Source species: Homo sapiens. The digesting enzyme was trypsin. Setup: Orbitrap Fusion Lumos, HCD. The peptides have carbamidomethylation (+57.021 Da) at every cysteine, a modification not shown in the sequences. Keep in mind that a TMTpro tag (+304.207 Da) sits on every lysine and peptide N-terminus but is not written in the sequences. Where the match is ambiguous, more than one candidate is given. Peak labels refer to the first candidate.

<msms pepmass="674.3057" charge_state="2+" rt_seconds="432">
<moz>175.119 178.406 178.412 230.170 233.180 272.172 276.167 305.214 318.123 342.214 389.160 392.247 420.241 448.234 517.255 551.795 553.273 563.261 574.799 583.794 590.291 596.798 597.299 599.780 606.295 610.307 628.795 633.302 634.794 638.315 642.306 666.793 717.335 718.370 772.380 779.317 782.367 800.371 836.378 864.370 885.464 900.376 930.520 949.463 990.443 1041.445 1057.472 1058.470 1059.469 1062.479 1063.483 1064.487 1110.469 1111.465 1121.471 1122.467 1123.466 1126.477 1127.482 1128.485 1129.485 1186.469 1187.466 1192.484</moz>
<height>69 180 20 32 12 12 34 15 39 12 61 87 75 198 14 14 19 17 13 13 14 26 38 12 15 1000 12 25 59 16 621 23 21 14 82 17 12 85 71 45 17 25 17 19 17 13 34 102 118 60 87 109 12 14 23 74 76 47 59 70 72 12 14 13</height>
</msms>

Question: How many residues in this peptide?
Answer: A total of 8 residues.

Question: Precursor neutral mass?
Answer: First m/z − 1.00728, then × 2: 1346.597 Da.

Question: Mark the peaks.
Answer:
  175.119 y1 +R
  448.234 y3 +LC
  563.261 y4 +D
  420.241 b1 +D
  638.315 b3 +M(+15.99)A
  900.376 b5 +M(+15.99)D
  318.123 y2-NH3
  717.335 y6-CH4SO
  864.370 y7-CH4SO
  836.378 b5-CH4SO
  949.463 b6-CH4SO
  392.247 a1
  642.306 prec-CH4SO++
  305.214 intact tag

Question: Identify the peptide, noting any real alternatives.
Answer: DM(+15.99)AM(+15.99)DLCR, probability 0.99

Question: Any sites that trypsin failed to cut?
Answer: None present.

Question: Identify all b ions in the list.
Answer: b1, b3 and b5.